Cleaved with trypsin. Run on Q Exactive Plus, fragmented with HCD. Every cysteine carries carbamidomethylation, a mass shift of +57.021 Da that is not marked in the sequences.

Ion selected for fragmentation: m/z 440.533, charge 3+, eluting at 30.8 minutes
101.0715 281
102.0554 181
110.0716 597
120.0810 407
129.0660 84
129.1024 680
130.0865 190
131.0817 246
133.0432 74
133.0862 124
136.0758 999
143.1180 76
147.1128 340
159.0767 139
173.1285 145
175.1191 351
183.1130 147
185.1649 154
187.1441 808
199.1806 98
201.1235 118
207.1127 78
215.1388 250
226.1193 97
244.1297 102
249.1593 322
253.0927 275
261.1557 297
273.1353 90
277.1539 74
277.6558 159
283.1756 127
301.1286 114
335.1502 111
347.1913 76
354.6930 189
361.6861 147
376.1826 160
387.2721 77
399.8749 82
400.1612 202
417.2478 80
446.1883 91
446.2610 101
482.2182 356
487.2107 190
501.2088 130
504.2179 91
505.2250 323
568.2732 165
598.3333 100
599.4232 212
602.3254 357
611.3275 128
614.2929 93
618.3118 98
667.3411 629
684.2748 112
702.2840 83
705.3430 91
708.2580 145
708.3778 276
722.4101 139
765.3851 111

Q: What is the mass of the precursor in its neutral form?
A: 1318.577 Da, found by subtracting 1.00728 from the m/z and multiplying the difference by 3.

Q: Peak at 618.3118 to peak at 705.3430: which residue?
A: Observed 87.0312, residue mass 87.0320, matched to serine (S).

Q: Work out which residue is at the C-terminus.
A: Lysine, i.e. K.

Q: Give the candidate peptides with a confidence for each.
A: DHFSQSLEDNK
Probability: 0.99

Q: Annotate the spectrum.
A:
101.0715,imm Q
102.0554,imm E
110.0716,imm H
120.0810,imm F
129.1024,y1-H2O
130.0865,y1-NH3
131.0817,y2++
147.1128,y1
244.1297,y2-NH3
253.0927,b2
261.1557,y2
376.1826,y3
400.1612,b3
487.2107,y4-H2O
505.2250,y4
618.3118,y5
684.2748,b6-H2O
702.2840,b6
705.3430,y6
Another precursor seems to contribute: HYAEIPGHIER (3+, m/z 441.23): y1 175.1191, b2 301.1286, y3 417.2478, b4 501.2088, y5 611.3275, b5 614.2929, y6 708.3778